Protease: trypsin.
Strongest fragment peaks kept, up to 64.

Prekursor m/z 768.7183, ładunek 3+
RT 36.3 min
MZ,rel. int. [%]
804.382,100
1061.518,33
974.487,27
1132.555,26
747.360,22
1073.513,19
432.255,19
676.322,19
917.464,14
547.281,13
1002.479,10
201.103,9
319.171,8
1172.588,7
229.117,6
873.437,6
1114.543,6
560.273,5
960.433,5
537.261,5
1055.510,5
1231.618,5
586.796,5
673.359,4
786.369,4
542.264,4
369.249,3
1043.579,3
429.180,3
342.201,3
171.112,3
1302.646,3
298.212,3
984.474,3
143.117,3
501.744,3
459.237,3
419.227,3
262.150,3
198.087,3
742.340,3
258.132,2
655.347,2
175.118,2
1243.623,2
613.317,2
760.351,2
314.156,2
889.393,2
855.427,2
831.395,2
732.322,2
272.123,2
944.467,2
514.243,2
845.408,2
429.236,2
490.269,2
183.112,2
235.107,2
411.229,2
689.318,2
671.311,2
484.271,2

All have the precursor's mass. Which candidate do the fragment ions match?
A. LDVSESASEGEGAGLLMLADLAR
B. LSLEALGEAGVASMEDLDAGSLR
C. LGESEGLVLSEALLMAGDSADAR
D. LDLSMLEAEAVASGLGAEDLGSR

The peptide is LDLSMLEAEAVASGLGAEDLGSR (D).

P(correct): 0.99
Assignments:
143.117 int. AV-CO
171.112 int. AV
175.118 y1
229.117 b2
262.150 y2
272.123 int. AEA
319.171 y3
342.201 b3
429.236 b4
432.255 y4
459.237 y9++
542.264 b5-H2O
547.281 y5
560.273 b5
655.347 b6-H2O
673.359 b6
676.322 y6
747.360 y7
786.369 y8-H2O
804.382 y8
855.427 b8-H2O
873.437 b8
917.464 y9
974.487 y10
984.474 b9-H2O
1002.479 b9
1055.510 b10-H2O
1061.518 y11
1073.513 b10
1114.543 y12-H2O
1132.555 y12
1172.588 b11
1231.618 y13
1243.623 b12